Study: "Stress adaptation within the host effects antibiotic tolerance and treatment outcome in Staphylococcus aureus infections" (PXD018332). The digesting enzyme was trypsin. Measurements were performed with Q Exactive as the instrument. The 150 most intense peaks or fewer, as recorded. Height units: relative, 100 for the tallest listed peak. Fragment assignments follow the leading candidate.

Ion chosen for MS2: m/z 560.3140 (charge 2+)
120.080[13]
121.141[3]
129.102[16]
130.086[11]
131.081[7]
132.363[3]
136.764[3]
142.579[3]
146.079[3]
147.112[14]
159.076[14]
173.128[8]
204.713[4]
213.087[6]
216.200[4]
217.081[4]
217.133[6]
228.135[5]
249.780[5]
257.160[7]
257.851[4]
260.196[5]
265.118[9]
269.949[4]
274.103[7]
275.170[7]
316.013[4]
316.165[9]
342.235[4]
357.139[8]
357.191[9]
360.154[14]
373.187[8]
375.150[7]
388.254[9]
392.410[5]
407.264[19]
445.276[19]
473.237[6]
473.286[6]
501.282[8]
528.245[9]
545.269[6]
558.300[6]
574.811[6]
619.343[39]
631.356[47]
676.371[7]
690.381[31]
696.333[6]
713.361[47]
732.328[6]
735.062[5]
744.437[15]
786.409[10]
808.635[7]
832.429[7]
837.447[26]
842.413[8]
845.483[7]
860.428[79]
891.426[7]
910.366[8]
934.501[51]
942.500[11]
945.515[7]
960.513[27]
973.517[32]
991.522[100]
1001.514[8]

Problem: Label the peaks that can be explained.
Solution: y1 147.112, y2 260.196, y3 407.264, y5 619.343, y6 690.381, y7 837.447, y8 934.501, y9 991.522, b5 501.282, b7 713.361, b8 860.428, b9 973.517, y1-H2O 129.102, y1-NH3 130.086, b7-NH3 696.333, b8-H2O 842.413, a5 473.286, a8 832.429, a9 945.515, int(PD) 213.087, int(PFA) 316.165, int(PDF) 360.154, int(GPFA) 373.187, int(PDFI) 473.237, int(PFAPD) 528.245, imm. F 120.080

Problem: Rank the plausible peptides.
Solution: {"KGPFAPDFIK": "99%"}

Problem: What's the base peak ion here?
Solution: m/z 991.522 = y9; the last 9 residues (GPFAPDFIK), charge 1+.